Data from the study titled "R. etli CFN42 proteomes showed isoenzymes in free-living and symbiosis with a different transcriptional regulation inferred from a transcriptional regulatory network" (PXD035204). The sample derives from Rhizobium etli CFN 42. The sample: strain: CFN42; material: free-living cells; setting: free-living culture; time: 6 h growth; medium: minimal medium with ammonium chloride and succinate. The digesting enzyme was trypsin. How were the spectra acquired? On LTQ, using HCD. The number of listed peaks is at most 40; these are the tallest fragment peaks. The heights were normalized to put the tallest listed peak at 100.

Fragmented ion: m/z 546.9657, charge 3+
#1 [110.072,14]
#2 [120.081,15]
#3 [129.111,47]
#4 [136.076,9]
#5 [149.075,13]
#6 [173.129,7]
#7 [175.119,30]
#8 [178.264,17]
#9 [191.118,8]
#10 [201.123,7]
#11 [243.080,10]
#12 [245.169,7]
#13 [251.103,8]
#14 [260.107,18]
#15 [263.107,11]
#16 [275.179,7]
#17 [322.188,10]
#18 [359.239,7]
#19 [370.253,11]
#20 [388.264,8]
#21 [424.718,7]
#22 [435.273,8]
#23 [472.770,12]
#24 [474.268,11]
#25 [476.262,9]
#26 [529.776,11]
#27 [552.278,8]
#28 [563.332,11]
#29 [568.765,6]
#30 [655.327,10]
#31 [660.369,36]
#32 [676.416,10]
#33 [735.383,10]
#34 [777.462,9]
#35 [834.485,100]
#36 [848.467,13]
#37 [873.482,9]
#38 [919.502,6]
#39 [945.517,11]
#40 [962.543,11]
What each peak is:
y6+: 660.369
y1+: 175.119
H immonium: 110.072
y4+: 474.268
b5+: 552.278
y3+: 359.239
b8-H2O++: 424.718
Suggested sequence: HVVESLNSLSVDIAR - fairly high
PTMs: none
Calculated mass: 1637.8737 Da
Share of listed intensity explained: 20%
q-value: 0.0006
Protein: Hypothetical conserved protein (RHE_CH02340, Q2K7R6)
Protein's organism: Rhizobium etli
Residues the ladder does not order: H1-S5, L6-L9, S10-V11, I13-A14
Looks chimeric with: MQGTLQLFR [z=2] - b2+ 260.107, y2+ 322.188, y3+ 435.273, y4+ 563.332, y5+ 676.416, y6+ 777.462, y7+ 834.485, y8+ 962.543